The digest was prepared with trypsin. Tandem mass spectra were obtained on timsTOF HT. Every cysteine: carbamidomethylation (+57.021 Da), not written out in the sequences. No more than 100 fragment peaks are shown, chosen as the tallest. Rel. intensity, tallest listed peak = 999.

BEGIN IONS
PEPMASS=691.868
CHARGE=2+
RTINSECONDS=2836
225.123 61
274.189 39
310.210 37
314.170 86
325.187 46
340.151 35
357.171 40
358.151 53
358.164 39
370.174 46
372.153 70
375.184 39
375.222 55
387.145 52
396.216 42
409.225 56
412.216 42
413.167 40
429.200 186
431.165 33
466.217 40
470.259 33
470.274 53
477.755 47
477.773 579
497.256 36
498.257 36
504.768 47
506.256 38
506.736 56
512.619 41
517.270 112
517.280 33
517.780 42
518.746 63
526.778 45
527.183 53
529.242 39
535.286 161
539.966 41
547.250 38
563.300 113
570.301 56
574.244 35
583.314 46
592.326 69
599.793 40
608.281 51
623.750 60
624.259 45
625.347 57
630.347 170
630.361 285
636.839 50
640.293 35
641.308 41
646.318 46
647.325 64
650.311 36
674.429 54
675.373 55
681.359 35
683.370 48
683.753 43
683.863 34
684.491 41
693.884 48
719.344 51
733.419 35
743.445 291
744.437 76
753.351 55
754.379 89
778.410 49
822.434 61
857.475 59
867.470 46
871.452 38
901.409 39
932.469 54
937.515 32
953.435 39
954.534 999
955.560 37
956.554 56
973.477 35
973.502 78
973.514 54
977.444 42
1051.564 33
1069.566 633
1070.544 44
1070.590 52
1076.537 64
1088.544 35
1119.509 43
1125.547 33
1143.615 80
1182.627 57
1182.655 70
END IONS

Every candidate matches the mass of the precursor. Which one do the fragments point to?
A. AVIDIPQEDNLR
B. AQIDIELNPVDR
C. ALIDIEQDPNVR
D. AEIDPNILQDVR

Chosen: D (AEIDPNILQDVR).

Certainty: very strong
Fragment matches: y2 = 274.189, y4 = 517.270, y5 = 630.361, y6 = 743.445, y7 = 857.475, y8 = 954.534, y8^2+ = 477.773, y9 = 1069.566, y9^2+ = 535.286, y10 = 1182.655, b3 = 314.170, b4 = 429.200, b6 = 640.293, y8-17 = 937.515, y9-18 = 1051.564, y9-17^2+ = 526.778, y10-17^2+ = 583.314, internal PNI = 325.187, internal EID-18 = 340.151, internal EID = 358.164, internal ILQD = 470.259, internal PNILQD = 681.359